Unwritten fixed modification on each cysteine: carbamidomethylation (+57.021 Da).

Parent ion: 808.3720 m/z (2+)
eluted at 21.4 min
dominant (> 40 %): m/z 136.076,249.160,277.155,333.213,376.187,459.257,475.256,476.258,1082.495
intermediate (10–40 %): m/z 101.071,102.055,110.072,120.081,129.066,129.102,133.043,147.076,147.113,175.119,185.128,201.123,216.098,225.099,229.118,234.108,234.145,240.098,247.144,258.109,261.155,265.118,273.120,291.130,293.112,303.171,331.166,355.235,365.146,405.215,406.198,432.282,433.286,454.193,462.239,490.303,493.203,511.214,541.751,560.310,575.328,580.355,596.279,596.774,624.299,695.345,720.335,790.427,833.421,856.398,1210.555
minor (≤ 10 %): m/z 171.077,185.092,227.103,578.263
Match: IYEQPESTFNTMR [0.65]; alternatively none of these [0.35]
Measured neutral mass: 1614.729 Da
Ion assignments: y9 (1082.495); a2 (249.160); imm(Y) (136.076); b2 (277.155); imm(F) (120.081); y1 (175.119); y7 (856.398); b3 (406.198); imm(Q) (101.071); y10-H2O^2 (596.774); imm(E) (102.055); y9^2 (541.751); y10 (1210.555)

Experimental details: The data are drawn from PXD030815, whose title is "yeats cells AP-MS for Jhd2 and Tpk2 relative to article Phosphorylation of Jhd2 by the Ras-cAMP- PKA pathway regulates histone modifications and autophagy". Organism of origin: Saccharomyces cerevisiae. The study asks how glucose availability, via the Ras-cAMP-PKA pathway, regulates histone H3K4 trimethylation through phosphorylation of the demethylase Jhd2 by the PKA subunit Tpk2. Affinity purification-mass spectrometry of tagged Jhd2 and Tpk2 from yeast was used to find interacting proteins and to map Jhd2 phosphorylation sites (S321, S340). Recorded for this sample: material: affinity-purified protein complexes from cell lysate; medium: YPD rich medium; time: grown to OD600 1.0; extract: anti-FLAG or IgG bead affinity purification, on-bead trypsin digest. Digestion enzyme: trypsin. How were the spectra acquired? On Q Exactive HF, using HCD.